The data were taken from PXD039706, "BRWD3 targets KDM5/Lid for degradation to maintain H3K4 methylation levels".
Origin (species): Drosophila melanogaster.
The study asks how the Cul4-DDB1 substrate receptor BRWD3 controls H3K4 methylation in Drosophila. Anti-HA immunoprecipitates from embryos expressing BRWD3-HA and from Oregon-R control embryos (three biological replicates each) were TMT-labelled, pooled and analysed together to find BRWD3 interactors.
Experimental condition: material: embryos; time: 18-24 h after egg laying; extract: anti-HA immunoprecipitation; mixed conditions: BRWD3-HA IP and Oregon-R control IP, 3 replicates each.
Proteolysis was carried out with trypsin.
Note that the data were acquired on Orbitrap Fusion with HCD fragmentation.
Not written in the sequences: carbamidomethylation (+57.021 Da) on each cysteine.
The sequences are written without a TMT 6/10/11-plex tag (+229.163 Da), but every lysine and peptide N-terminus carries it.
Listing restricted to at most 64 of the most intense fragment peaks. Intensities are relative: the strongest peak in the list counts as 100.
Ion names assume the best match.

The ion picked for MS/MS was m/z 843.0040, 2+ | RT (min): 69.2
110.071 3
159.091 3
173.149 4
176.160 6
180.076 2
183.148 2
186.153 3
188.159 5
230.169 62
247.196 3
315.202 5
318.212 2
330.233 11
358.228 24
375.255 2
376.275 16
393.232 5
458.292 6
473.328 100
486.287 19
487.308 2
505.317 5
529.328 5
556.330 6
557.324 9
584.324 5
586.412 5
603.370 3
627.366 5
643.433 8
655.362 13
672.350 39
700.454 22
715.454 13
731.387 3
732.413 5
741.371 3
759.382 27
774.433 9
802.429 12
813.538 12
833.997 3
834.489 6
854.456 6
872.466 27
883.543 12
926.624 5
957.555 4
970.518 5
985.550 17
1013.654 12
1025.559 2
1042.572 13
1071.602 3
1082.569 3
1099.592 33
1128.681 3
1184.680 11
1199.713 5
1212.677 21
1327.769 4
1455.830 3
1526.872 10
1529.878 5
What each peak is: 376.28: y1 +K, 473.33: y2 +P, 586.41: y3 +L, 643.43: y4 +G, 700.45: y5 +G, 813.54: y6 +L, 926.62: y7 +L, 1013.65: y8 +S, 1128.68: y9 +D, 1199.71: y10 +A, 1327.77: y11 +Q, 358.23: b1 +Q, 486.29: b2 +Q, 557.32: b3 +A, 672.35: b4 +D, 759.38: b5 +S, 872.47: b6 +L, 985.55: b7 +L, 1042.57: b8 +G, 1099.59: b9 +G, 1212.68: b10 +L, 556.33: y9-NH3 2+, 741.37: b5-H2O, 854.46: b6-H2O, 1082.57: b9-NH3, 330.23: a1, 458.29: a2, 529.33: a3, 731.39: a5, 957.56: a7, 1071.60: a9, 1184.68: a10, 834.00: precursor-H2O 2+, 834.49: precursor-NH3 2+, 230.17: tag ion
Candidates: {"QQADSLLGGLPK": "99%"}
Modifications: only the fixed ones; Elemental formula: C69[13C]8H131N17[15N]2O22; Monoisotopic mass: 1683.9925 Da; Mass error: +0.6 ppm; Matched intensity: 78%; Bond coverage: 11 of 11; Observed mass: 1683.993 Da